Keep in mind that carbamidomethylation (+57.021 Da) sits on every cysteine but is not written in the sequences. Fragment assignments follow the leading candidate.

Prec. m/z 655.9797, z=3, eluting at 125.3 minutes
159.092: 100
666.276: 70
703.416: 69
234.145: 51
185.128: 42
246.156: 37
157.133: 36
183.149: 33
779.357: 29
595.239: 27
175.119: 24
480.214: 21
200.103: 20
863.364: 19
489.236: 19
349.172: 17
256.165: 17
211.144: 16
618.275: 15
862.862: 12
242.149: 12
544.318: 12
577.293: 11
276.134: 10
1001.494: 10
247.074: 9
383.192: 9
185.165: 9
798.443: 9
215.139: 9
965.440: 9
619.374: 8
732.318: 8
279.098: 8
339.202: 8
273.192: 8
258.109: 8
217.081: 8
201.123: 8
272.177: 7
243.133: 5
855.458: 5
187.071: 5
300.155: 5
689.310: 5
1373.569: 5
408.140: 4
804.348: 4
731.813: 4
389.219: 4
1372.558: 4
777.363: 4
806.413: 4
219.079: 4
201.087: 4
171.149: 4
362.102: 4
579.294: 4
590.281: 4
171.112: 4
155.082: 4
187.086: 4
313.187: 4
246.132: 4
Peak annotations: y2 +SK at 234.15 | y3 +D at 349.17 | y4 +M at 480.21 | y5 +D at 595.24 | y6 +A at 666.28 | y7 +L at 779.36 | y8 +W at 965.44 | b2 +AL at 185.13 | b3 +A at 256.17 | b9 at 1001.49 | a2 at 157.13 | int PI-CO at 183.15 | int AD at 187.07 | int AQ at 200.10 | int PI at 211.14 | int DM-CO at 219.08 | int DM at 247.07 | int YD at 279.10 | int LAD at 300.16 | int LAQ at 313.19 | int QPI at 339.20 | int DMD at 362.10 | int YDE at 408.14 | int PIYD at 489.24 | int PIYDE at 618.28 | Imm-W at 159.09
Possible peptides: {"ALAQPIYDEWLADMDSK": "confident, 99%"}
PTMs: none
Mass error: -0.9 ppm
Explained intensity: 61%
Backbone bonds with an ion: 9 of 16
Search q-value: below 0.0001
Source protein: TRAP dicarboxylate transporter, DctP subunit (SPO3693, Q5LM71)
Location: 326-342
Species: Ruegeria pomeroyi
Precursor neutral mass: 1964.917 Da
Stretches of unproven order: A1-L2, Q4-E9, S16-K17

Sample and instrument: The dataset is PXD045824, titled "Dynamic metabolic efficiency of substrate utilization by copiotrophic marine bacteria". The study covers Alteromonas macleodii and Ruegeria pomeroyi DSS-3. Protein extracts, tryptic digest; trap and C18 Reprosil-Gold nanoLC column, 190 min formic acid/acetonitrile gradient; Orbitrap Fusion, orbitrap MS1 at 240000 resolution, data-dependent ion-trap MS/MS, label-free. Sample conditions: strain: DSS-3; material: cells; medium: acetate. The digesting enzyme was trypsin. Instrument of acquisition: Orbitrap Fusion.